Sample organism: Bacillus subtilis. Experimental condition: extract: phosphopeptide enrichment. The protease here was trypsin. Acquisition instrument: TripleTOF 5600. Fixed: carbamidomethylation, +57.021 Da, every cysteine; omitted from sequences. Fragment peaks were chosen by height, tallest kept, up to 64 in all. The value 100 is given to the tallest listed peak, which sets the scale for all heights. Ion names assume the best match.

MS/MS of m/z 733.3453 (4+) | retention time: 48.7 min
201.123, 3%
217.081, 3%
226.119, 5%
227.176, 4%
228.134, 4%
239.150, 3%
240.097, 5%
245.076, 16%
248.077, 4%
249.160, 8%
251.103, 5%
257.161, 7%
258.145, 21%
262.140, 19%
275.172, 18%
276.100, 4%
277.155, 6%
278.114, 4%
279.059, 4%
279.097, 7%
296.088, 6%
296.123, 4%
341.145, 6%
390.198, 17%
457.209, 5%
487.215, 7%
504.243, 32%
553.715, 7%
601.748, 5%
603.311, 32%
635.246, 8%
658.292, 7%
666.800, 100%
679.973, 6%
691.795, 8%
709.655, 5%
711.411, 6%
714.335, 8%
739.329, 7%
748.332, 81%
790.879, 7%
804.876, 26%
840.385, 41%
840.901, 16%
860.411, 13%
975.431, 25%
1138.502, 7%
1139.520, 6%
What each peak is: 666.80 is b12^2, 748.33 is b13^2, 840.39 is b15^2, 603.31 is y5, 504.24 is y4, 804.88 is b14^2, 975.43 is y8, 258.15 is y2-NH3, 275.17 is y2, 390.20 is y3, 245.08 is DE internal, 860.41 is y7, 249.16 is YI-CO internal, 714.34 is y6-NH3, 279.10 is DY internal, 739.33 is b13-H2O^2, 1138.50 is y9, 257.16 is y2-H2O, 487.22 is y4-NH3, 658.29 is b12-NH3^2, 790.88 is y13-H2O^2, 277.16 is YI internal, 251.10 is DY-CO internal, 228.13 is IN internal, 227.18 is b2, 217.08 is SE internal
Best hit: IINQSNHHSEGDYIALYDEQVNDQK [99%]
Modifications: none
Intensity explained: 79%
Source protein: Nicotinate phosphoribosyltransferase (pncB, O32090)
Location: 368-392
Taxon: Bacillus subtilis
Measured neutral mass: 2929.352 Da
Residues whose order the peaks leave open: N3-D12, E19-Q20, Q24-K25